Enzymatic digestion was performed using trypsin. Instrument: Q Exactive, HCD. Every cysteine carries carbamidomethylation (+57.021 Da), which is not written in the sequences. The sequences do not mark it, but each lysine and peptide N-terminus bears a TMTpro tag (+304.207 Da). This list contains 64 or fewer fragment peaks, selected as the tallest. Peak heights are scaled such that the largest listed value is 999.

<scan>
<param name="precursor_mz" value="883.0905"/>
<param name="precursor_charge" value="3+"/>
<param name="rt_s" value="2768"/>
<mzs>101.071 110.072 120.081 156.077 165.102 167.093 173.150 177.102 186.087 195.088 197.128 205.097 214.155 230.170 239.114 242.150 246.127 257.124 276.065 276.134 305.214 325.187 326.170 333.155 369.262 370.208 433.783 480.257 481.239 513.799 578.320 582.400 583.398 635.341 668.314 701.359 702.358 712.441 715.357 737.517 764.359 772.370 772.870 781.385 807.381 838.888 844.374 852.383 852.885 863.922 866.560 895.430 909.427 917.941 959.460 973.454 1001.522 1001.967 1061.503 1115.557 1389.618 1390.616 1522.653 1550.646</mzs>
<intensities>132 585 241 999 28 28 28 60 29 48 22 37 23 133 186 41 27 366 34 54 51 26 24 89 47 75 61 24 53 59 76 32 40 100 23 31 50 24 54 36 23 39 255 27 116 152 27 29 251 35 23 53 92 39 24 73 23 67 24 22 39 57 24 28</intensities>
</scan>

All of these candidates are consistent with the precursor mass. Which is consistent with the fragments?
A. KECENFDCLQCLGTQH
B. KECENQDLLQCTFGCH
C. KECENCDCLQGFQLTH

KECENCDCLQGFQLTH, listed as C. Matched b and y ions per candidate: 8 for A, 8 for B and 17 for C.

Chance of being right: 0.99
Assigned peaks: y1 (156.077) | immonium H (110.072) | y2 (257.124) | b7++ (772.870) | b8++ (852.885) | immonium F (120.081) | y2-H2O (239.114) | immonium Q (101.071) | b5++ (635.341) | b9++ (909.427) | int. QGF (333.155) | b4++ (578.320) | y3 (370.208) | b10++ (973.454) | b11++ (1001.967) | b2++ (433.783) | int. GF-CO (177.102) | b3++ (513.799) | int. FQ (276.134) | b6++ (715.357) | y4-NH3 (481.239) | whole tag (305.214) | y6 (702.358) | b1++ (369.262) | int. LQ (242.150) | int. GF (205.097) | b1 (737.517) | int. CD (276.065) | int. QG (186.087) | b8-NH3++ (844.374) | y4-H2O (480.257) | b2 (866.560) | b7-NH3++ (764.359) | int. LQ-CO (214.155)